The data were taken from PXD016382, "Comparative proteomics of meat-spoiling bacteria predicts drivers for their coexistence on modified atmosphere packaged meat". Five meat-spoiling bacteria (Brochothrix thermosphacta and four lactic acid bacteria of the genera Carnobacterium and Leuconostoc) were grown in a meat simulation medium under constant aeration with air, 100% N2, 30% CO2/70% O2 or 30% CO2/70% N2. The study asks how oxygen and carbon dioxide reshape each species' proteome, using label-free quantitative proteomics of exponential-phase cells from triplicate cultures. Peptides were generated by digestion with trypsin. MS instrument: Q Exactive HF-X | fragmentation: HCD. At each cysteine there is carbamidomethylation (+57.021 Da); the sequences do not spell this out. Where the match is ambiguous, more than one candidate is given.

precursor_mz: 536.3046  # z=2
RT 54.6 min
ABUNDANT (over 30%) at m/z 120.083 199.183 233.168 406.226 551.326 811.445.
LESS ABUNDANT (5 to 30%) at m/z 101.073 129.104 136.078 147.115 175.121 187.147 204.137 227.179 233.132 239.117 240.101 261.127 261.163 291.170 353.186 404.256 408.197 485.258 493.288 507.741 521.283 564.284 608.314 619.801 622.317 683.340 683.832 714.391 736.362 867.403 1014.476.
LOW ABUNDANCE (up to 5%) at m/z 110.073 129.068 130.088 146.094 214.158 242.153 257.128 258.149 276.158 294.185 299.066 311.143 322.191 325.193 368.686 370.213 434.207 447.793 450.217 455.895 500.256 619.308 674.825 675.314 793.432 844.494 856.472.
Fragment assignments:
147.12: y_1 +K
204.14: y_2 +G
291.17: y_3 +S
404.26: y_4 +I
551.33: y_5 +F
714.39: y_6 +Y
811.45: y_7 +P
406.23: y_7 2+
261.16: b_2 +FL
521.28: b_4 +PY
129.10: y_1-H2O
130.09: y_1-NH3
793.43: y_7-H2O
233.17: a_2
493.29: a_4
233.13: internal PY-CO
258.15: internal ISG
261.13: internal PY
311.14: internal YF
408.20: internal PYF
608.31: internal PYFIS
120.08: immonium F
136.08: immonium Y
Sequence: FLPYFISGK (confidence 99%)
Modifications: none; Calculated monoisotopic mass: 1070.5801 Da; Precursor mass error: +13.6 ppm; Bonds covered: 7 of 8; Protein's organism: Carnobacterium maltaromaticum; Neutral mass: 1070.595 Da
Probably co-isolated: LIQQLFMNHYFR (3+, m/z 537.29): y_1 175.12, b_2 227.18, y_2 322.19, y_3 485.26, y_4 622.32, y_5 736.36, y_6 867.40, y_7 1014.48